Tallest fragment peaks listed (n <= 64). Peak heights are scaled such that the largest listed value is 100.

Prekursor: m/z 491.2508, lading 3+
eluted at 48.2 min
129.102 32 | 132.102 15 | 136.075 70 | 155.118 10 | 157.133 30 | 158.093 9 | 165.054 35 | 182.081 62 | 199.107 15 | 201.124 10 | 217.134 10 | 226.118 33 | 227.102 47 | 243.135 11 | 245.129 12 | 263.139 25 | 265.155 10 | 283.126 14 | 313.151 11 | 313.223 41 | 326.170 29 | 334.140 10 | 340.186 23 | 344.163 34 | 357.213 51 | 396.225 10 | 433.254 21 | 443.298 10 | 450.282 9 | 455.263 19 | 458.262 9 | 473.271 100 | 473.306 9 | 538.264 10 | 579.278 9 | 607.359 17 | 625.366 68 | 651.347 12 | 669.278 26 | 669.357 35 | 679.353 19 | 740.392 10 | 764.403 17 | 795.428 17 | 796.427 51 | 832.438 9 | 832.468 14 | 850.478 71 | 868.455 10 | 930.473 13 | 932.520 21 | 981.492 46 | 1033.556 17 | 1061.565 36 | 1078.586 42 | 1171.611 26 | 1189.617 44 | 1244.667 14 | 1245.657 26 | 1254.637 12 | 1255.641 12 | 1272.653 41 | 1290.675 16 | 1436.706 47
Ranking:
#1 RLYKEELEQTY (almost certain)
Monoisotopic mass: 1470.7355 Da | Intensity explained: 22% | Bond coverage: 5 of 10 | Organism: Homo sapiens | Measured neutral mass: 1470.731 Da | Residues whose order the peaks leave open: R1-Y3, K4-L7
Fragment matches: immonium Y = 136.075, y1 = 182.081, b3++ = 217.134, y2 = 283.126, b3 = 433.254, b7 = 932.520, b8 = 1061.565, b9-H2O = 1171.611, b9 = 1189.617, b10-H2O = 1272.653, b10 = 1290.675
Probable second peptide in the scan: KIAPNTPQL (2+), giving y1 = 132.102, b3 = 313.223, y3 = 357.213, y4 = 458.262, b6 = 625.366, y6 = 669.357, y7 = 740.392, b8 = 850.478

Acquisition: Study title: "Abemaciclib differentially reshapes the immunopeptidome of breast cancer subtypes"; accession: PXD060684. Sample origin: Homo sapiens. The experiment did not involve protease digestion of the sample. Measurements were performed with LTQ FT as the instrument.